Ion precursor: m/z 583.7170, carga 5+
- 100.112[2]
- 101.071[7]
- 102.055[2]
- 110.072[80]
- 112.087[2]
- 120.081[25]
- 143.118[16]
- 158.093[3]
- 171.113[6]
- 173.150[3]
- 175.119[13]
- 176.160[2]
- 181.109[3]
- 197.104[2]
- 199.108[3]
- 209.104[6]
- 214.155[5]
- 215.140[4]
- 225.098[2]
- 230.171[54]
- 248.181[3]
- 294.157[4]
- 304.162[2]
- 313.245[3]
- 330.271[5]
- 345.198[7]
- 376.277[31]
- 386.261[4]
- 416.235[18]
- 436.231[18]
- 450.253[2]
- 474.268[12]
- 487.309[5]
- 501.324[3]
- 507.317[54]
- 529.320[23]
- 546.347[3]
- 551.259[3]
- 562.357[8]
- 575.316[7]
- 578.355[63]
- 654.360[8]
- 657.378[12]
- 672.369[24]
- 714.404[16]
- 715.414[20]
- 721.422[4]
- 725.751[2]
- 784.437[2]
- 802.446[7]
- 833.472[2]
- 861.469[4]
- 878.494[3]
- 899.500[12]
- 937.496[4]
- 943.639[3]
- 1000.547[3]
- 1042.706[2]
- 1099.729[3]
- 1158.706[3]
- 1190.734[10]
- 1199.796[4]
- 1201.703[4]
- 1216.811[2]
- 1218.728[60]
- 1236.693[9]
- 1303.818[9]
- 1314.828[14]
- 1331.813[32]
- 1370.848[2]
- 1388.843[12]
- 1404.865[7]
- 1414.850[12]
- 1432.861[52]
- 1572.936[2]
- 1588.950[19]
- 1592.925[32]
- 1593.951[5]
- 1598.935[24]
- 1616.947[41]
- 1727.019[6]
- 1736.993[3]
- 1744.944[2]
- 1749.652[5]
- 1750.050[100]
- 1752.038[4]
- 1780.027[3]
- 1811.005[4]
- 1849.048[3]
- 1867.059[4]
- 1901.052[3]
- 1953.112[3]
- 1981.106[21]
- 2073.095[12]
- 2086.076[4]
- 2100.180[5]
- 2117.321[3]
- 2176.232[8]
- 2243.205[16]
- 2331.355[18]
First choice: GLGDRPAPK(tmt)DK(tmt)WSNFDPTGLER [strong]
Monoisotopic mass: 2913.5503 Da; Intensity explained: 20%; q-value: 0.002; Residues whose order the peaks leave open: G1-L2, G3-D10, F15-D16, G19-L20
Peak assignments:
- 102.055: imm. E
- 112.087: imm. R-NH3
- 120.081: imm. F
- 143.118: a2
- 158.093: y1-NH3
- 171.113: b2
- 175.119: y1
- 230.171: tag ion
- 304.162: y2
- 474.268: y4
- 575.316: y5
- 654.360: y6-H2O
- 672.369: y6
- 1236.693: b10
- 1593.951: b11
- 1752.038: a12
- 1780.027: b12
- 1849.048: b13-H2O
- 1867.059: b13
- 1953.112: a14
- 1981.106: b14
- 2243.205: b16

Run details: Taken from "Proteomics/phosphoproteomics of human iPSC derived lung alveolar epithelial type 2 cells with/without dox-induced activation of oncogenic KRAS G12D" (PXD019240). Species: Homo sapiens. Proteolysis: trypsin. Instrument | Q Exactive HF-X. Note that fragments of known charge are reported as if singly charged.